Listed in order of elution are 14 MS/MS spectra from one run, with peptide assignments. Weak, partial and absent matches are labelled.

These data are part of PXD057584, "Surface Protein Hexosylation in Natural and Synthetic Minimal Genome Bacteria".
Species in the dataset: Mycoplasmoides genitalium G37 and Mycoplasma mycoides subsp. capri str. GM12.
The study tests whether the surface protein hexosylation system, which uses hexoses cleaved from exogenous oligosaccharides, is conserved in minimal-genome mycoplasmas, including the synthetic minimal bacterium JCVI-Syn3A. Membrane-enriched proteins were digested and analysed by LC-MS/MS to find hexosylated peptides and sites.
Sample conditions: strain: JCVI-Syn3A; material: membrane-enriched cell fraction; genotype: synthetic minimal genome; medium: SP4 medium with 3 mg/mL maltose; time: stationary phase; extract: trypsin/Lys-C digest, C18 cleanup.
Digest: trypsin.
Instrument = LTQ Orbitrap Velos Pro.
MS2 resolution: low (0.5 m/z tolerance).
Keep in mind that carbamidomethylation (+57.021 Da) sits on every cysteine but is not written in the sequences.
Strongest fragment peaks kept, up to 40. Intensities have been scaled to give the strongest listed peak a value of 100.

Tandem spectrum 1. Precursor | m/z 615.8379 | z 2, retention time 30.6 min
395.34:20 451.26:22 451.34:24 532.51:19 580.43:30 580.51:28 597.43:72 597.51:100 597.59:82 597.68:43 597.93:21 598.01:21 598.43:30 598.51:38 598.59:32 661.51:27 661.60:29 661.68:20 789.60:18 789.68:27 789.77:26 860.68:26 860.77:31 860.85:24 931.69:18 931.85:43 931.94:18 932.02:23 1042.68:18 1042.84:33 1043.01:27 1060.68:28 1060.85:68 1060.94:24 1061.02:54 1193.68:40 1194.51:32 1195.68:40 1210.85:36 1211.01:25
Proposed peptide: AVEAAKEAINSK (90%)
Bonds covered: 7 of 11; Neutral mass: 1229.661 Da
Labelled peaks: y5 at 532.51; y11^2 at 580.51; y6 at 661.60; y7 at 789.68; y8 at 860.77; y9 at 931.85; y10 at 1060.85

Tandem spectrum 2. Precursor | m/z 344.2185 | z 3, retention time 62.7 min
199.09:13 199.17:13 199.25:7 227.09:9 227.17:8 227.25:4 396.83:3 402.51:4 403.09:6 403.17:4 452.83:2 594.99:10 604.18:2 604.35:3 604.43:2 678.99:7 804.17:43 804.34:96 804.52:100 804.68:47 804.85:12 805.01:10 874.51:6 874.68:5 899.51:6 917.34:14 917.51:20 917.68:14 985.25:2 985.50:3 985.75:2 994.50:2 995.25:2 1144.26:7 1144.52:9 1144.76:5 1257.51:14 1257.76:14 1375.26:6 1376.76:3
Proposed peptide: IISIFGRPK (80%); else something unlisted (20%)
Neutral mass: 1029.634 Da
Labelled peaks: a2 at 199.09; b2 at 227.17; y7^2 at 403.09; y5 at 604.35; y7 at 804.52; y8-18 at 899.51; y8 at 917.51

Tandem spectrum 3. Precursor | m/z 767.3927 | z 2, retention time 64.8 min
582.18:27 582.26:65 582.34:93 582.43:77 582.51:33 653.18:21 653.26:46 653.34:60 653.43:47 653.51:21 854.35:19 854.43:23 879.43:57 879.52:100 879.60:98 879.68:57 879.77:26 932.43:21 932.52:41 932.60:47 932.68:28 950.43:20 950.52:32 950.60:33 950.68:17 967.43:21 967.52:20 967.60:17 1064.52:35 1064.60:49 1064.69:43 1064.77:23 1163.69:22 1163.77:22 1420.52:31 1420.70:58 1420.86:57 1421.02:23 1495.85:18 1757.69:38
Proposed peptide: IPENLIEYEGQTK (90%)
Bonds covered: 3 of 12; Neutral mass: 1532.771 Da
Labelled peaks: y11-18^2 at 653.51; y7 at 854.43; y8-17 at 950.43; y8 at 967.43; y12 at 1420.70

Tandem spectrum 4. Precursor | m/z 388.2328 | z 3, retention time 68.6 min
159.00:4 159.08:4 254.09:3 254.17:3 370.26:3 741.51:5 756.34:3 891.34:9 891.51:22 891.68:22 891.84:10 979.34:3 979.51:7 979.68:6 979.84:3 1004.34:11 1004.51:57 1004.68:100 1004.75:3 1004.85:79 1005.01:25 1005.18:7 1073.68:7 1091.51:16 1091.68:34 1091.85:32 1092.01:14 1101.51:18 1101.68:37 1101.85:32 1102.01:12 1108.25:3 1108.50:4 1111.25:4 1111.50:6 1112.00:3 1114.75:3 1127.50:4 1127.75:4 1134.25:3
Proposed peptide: ASLLQIDKFK (90%)
Bonds covered: 4 of 9; Neutral mass: 1161.677 Da
Labelled peaks: b2 at 159.00; b3-18 at 254.17; b7 at 741.51; y7 at 891.68; y8 at 1004.68; y9-18 at 1073.68; y9 at 1091.68

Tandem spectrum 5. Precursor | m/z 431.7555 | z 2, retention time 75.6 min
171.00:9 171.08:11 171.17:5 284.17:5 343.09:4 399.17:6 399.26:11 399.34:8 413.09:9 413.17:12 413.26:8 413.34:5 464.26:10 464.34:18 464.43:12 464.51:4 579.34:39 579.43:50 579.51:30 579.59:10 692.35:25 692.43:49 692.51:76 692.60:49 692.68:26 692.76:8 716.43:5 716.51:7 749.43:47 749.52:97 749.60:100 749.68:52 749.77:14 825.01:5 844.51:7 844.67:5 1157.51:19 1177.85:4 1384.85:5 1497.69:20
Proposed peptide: IGIDGFLK (90%)
Bonds covered: 5 of 7; Neutral mass: 861.496 Da
Labelled peaks: b2 at 171.08; b3 at 284.17; b4 at 399.26; y4 at 464.34; y5 at 579.43; y6 at 692.51; b7 at 716.51; y7 at 749.60

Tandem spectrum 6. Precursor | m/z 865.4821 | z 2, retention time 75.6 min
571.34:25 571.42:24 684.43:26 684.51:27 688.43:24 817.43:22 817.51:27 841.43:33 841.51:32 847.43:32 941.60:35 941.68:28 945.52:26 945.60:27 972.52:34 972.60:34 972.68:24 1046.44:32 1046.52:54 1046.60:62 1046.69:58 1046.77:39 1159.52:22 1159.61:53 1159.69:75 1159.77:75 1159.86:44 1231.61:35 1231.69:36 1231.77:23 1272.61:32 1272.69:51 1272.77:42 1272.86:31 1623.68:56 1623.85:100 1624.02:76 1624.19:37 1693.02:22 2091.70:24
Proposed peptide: SKEIILTQEGLEELK (90%)
Bonds covered: 6 of 14; Neutral mass: 1728.950 Da
Labelled peaks: b5 at 571.34; b6 at 684.51; y6 at 688.43; y7 at 817.51; y8 at 945.60; y9 at 1046.60; y10 at 1159.77; y11 at 1272.69

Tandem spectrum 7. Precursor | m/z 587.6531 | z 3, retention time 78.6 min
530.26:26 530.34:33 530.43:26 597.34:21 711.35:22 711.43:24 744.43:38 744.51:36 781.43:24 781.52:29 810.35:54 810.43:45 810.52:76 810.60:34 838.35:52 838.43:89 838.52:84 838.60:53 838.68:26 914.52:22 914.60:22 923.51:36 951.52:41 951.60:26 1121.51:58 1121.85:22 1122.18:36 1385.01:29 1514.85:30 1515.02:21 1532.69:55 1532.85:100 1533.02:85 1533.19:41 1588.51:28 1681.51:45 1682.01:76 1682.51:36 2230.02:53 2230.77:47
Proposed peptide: VEPTAVNVLGYEQITK (90%)
Bonds covered: 6 of 15; Neutral mass: 1759.937 Da
Labelled peaks: b6 at 597.34; b7 at 711.43; y6 at 781.52; b8 at 810.52; y7 at 838.43; b9 at 923.51; y8 at 951.52; y14-18 at 1514.85; y14 at 1532.85

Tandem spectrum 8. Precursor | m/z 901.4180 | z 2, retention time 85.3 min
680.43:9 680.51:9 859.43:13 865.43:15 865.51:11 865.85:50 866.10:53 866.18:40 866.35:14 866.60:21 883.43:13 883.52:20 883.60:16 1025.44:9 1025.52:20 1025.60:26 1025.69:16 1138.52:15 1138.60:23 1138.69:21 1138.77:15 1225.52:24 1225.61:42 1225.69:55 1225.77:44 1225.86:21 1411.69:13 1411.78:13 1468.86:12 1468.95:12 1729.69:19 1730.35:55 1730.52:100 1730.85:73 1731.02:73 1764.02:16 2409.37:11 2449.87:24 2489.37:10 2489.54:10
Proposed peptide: YGLGWSLESEEEFQK (90%)
Bonds covered: 6 of 14; Neutral mass: 1800.821 Da
Labelled peaks: y5 at 680.51; y8 at 1025.60; y9 at 1138.60; y10 at 1225.69; y11 at 1411.78; y12 at 1468.86

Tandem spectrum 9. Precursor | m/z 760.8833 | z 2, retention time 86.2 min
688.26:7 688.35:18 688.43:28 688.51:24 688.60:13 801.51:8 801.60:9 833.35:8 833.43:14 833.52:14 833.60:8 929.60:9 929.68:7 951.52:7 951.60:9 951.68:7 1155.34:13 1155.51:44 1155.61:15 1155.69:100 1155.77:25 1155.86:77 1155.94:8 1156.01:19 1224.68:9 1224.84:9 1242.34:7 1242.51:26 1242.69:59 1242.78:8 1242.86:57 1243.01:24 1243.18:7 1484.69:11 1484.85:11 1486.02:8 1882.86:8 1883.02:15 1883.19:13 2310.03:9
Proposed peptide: DYSPEQISAEILR (90%)
Bonds covered: 5 of 12; Neutral mass: 1519.752 Da
Labelled peaks: y6 at 688.43; y7 at 801.60; b7 at 833.52; y8 at 929.60; y10 at 1155.69; y11-18 at 1224.68; y11 at 1242.69

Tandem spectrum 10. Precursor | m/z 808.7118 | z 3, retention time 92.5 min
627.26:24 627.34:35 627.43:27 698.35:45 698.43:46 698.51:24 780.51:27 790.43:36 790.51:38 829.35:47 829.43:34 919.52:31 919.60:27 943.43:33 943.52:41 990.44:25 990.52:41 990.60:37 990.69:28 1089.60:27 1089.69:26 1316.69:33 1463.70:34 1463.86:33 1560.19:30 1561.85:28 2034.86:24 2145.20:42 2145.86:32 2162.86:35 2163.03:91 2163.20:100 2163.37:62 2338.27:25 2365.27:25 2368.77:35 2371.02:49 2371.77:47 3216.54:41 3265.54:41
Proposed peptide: ELIEQIYEQTSFNPENNIDQ (60%); else something unlisted (40%)
Neutral mass: 2423.114 Da
Labelled peaks: a6 at 698.43; y7 at 829.35; y8 at 943.52; a8 at 990.52; b11-18 at 1316.69; b12-18 at 1463.70; b18 at 2163.20

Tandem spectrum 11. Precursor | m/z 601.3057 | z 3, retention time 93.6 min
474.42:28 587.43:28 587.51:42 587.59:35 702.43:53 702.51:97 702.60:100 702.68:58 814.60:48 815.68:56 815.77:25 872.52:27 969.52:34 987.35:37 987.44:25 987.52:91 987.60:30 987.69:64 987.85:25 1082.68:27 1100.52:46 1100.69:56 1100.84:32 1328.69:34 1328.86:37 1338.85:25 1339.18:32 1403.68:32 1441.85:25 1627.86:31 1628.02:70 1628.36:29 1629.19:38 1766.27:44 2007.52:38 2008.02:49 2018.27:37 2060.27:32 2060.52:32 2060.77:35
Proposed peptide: SSNSHMDLDLDLITLK (90%)
Bonds covered: 7 of 15; Neutral mass: 1800.895 Da
Labelled peaks: y4 at 474.42; y5 at 587.51; y6 at 702.60; y14^2 at 814.60; y7 at 815.68; b8 at 872.52; b9 at 987.52; b10-18 at 1082.68; b10 at 1100.69; b12 at 1328.86; b13 at 1441.85; y14 at 1628.02

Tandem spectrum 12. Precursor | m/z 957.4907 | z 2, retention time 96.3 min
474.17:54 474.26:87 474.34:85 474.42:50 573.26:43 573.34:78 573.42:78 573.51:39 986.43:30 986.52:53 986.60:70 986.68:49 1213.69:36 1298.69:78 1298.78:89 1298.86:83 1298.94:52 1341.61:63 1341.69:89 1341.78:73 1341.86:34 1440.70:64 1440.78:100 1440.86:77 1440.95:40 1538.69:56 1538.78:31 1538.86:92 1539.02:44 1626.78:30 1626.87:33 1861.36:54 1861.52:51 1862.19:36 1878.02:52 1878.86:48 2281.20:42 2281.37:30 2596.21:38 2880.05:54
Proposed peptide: ALEASDNNIDNAIVWLR (90%)
Bonds covered: 5 of 16; Neutral mass: 1912.967 Da
Labelled peaks: y3 at 474.26; y4 at 573.34; y8 at 986.60; y10 at 1213.69; b13 at 1341.69; b14 at 1440.78; b15 at 1626.87

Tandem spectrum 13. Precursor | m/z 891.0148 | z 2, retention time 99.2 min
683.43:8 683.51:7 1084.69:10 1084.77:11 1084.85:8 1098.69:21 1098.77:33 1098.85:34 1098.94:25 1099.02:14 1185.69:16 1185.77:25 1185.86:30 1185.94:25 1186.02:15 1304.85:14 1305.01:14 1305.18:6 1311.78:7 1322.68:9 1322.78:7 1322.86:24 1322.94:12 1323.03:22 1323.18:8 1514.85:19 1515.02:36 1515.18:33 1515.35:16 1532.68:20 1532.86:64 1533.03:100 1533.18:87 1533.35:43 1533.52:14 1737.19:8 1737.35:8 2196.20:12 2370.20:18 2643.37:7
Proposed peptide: TFPLHSPIIDSVTLIK (90%)
Bonds covered: 4 of 15; Neutral mass: 1780.015 Da
Labelled peaks: b6 at 683.43; y10 at 1098.85; y11 at 1185.86; y12-18 at 1305.01; y12 at 1322.86; y14 at 1533.03

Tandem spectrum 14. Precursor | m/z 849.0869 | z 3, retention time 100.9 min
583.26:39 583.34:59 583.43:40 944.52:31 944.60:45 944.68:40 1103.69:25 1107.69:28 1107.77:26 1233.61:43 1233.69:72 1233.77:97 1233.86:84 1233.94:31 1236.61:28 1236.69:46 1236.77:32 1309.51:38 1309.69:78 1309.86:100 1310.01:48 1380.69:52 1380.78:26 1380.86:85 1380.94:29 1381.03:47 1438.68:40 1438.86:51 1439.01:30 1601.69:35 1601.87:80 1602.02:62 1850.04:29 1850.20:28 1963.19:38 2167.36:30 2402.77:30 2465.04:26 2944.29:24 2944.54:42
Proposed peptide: IELSDSSLVYEPETSQALGFGFR (90%)
Bonds covered: 6 of 22; Neutral mass: 2544.239 Da
Labelled peaks: y5 at 583.34; b9 at 944.60; b21-18^2 at 1103.69; b10 at 1107.69; b11 at 1236.69; y12 at 1309.86; y13 at 1438.86; y14 at 1601.87; b17 at 1850.04; b18 at 1963.19; b20 at 2167.36